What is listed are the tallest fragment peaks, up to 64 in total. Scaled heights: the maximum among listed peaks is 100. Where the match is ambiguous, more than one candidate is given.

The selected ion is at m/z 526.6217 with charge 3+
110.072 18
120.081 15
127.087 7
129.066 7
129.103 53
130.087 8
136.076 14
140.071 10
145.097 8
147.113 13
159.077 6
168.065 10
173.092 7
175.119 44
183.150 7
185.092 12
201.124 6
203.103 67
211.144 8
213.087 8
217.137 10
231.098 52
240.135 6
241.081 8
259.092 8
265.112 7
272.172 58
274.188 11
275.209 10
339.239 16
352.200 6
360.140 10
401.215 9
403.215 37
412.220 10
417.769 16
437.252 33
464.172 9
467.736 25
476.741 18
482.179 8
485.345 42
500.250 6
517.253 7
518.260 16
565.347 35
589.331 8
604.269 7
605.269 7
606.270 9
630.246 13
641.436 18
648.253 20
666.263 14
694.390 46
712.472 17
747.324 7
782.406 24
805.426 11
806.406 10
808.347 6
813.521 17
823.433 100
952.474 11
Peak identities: y1 +K = 147.113, y2 +K = 275.209, y4 +PL = 485.345, y6 +GV = 641.436, y7 +A = 712.472, y8 +T = 813.521, b4 2+ = 213.087, b5 +G = 482.179, b7 +PS = 666.263, y1-H2O = 129.103, y1-NH3 = 130.087, y15-NH3 2+ = 694.390, b5-H2O = 464.172, b7-H2O = 648.253, b8-H2O = 747.324, int. PLK = 339.239, imm. H = 110.072
Plausible peptides:
  [Acetyl]-MHGGGPSVTAGVPLKK - 85%
Modified residues: acetylation on the N-terminus
Formula: C69H116N20O20S
Mass error: +2.4 ppm
Intensity explained: 28%
From protein: Monofunctional C1-tetrahydrofolate synthase, mitochondrial (MTHFD1L, Q6UB35)
Residues: 749-764
Neutral mass: 1576.843 Da

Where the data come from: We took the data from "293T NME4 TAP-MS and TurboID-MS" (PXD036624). The origin of the sample is Homo sapiens. Experimental condition: strain: HEK293T; material: cells; treatment: bait: NME4. Cleavage enzyme: trypsin. Acquired on Q Exactive HF with HCD.